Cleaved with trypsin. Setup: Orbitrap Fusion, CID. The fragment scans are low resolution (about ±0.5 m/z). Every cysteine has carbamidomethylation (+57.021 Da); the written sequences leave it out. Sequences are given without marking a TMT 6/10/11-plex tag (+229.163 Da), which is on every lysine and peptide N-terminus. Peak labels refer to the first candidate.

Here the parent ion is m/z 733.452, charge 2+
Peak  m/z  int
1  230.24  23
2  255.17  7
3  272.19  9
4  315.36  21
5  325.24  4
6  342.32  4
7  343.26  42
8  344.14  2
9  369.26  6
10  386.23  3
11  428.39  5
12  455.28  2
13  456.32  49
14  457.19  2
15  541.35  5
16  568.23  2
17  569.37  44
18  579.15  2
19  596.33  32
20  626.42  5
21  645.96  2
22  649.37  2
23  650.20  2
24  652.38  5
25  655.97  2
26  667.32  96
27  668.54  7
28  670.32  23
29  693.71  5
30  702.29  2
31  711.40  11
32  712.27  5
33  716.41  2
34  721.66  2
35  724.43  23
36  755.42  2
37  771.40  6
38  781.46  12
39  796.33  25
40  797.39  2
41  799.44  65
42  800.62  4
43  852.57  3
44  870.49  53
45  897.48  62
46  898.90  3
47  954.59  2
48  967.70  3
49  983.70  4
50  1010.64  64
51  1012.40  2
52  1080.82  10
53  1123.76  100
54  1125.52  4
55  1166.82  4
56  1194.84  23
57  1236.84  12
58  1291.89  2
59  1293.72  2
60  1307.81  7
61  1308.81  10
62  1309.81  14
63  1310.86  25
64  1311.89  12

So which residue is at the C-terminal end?
Arginine, R.

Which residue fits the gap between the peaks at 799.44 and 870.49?
Gap of 71.05 observed, consistent with residue mass 71.04 for alanine (A).

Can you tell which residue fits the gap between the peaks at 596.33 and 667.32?
gap=70.99; residue=alanine (A); residue mass=71.04

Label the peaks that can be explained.
272.19 (y2 +PR) | 386.23 (y3 +N) | 596.33 (y5 +PL) | 667.32 (y6 +A) | 796.33 (y7 +E) | 897.48 (y8 +T) | 1010.64 (y9 +L) | 1123.76 (y10 +L) | 343.26 (b1 +I) | 456.32 (b2 +L) | 569.37 (b3 +L) | 670.32 (b4 +T) | 799.44 (b5 +E) | 870.49 (b6 +A) | 967.70 (b7 +P) | 1080.82 (b8 +L) | 1194.84 (b9 +N) | 1291.89 (b10 +P) | 255.17 (y2-17) | 369.26 (y3-17) | 649.37 (y6-18) | 652.38 (b4-18) | 781.46 (b5-18) | 852.57 (b6-18) | 315.36 (a1) | 428.39 (a2) | 541.35 (a3) | 724.43 (parent-18^2) | 457.19 (b2 M+1) | 797.39 (y7 M+1) | 800.62 (b5 M+1)

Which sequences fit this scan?
#1 ILLTEAPLNPR (99%)

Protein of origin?
Actin-related protein 2 (PAPYR_10373, A0ABQ8U604), residues 119 to 129.

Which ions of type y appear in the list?
y2, y3, y5, y6, y7, y8, y9 and y10.

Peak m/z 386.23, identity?
The ion observed at m/z 386.23 is y3. It represents the last 3 residues (NPR), charge 1+.